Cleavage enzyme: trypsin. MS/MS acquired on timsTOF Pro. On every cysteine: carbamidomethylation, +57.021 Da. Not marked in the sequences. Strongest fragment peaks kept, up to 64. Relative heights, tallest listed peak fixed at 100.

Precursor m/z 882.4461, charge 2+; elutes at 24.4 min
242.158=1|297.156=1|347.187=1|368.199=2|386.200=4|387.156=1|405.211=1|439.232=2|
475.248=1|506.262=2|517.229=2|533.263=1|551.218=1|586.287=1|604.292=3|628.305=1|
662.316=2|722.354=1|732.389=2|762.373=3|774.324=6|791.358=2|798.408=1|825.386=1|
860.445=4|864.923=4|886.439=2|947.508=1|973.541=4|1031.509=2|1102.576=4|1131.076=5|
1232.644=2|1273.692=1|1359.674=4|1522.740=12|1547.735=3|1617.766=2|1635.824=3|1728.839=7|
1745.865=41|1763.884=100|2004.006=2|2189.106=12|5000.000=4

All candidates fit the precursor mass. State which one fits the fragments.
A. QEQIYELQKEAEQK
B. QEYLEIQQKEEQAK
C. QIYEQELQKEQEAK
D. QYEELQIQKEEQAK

The peptide is QIYEQELQKEQEAK (C). Tally of matched b and y ions: 10 for A, 6 for B, 14 for C and 8 for D.

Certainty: firm, 99%
Peak assignments:
y3 347.187
y4 475.248
y5 604.292
y6 732.389
y7 860.445
y8 973.541
y9 1102.576
y11 1359.674
y12 1522.740
y13 1635.824
b3 405.211
b5 662.316
b6 791.358
b13 1617.766
y5-H2O 586.287
b4-NH3 517.229
b6-NH3 774.324
b7-H2O 886.439
parent 1763.884
internal QKE 386.200